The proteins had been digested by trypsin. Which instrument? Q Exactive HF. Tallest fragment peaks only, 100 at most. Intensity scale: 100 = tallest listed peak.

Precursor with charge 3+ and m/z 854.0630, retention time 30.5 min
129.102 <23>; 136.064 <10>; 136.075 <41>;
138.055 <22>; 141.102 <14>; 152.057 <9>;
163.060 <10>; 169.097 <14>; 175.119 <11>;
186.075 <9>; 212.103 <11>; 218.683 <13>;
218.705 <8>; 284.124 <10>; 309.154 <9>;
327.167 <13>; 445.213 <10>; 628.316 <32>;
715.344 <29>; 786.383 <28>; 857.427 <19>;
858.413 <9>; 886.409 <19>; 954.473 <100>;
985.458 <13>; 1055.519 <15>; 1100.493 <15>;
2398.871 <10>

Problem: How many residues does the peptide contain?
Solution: The peptide is 23 residues long.

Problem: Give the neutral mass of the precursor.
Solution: 2559.167 Da, found by subtracting 1.00728 from the m/z and multiplying the difference by 3.

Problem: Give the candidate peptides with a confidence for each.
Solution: SNSRTPNEVDNYQTPAASPNQNR
Conf.: 0.99
Runners-up: n/a

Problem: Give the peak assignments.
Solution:
175.12,y1
628.32,y5
715.34,y6
786.38,y7
857.43,y8
954.47,y9
1055.52,y10
445.21,b4
886.41,b8
985.46,b9
1100.49,b10
141.10,internal-PA-CO
169.10,internal-PA
212.10,internal-PN
309.15,internal-QTP-H2O
327.17,internal-QTP
136.08,imm Y

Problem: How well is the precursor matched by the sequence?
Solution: The calculated m/z comes out at 854.0639, for an error of -1.0 ppm.

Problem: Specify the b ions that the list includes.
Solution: b4, b8, b9 and b10.